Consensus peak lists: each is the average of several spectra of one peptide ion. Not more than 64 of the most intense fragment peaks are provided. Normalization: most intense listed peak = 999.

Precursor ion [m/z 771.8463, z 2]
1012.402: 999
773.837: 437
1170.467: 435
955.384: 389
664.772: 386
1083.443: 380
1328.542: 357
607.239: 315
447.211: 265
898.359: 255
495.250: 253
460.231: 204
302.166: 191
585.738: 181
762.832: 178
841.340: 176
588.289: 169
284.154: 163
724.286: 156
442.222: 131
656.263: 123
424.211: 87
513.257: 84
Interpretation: TISASAGGGAYC[+57.0215]N[+0.9840]GQK, 90%; or TISASAGGGAYC[+57.0215]NGQ[+0.9840]K, 10%
The peaks do not settle the modification site.
Mods: carbamidomethylation on C12 and deamidation on N13
Calculated mass: 1541.6780 Da
Explained intensity: 85%
Backbone bonds with an ion: 10 of 15
Assignments under the best match: 447.211 y4; 607.239 y5; 841.340 y7; 898.359 y8; 955.384 y9; 1012.402 y10; 1083.443 y11; 1170.467 y12; 585.738 y12²⁺; 1328.542 y14; 664.772 y14²⁺; 302.166 b3; 460.231 b5; 588.289 b7; 656.263 y14-NH3²⁺; 284.154 b3-H2O; 442.222 b5-H2O; 513.257 b6-H2O; 762.832 precursor-H2O²⁺

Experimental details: Derived from Zea mays. The method of fragmentation was CID.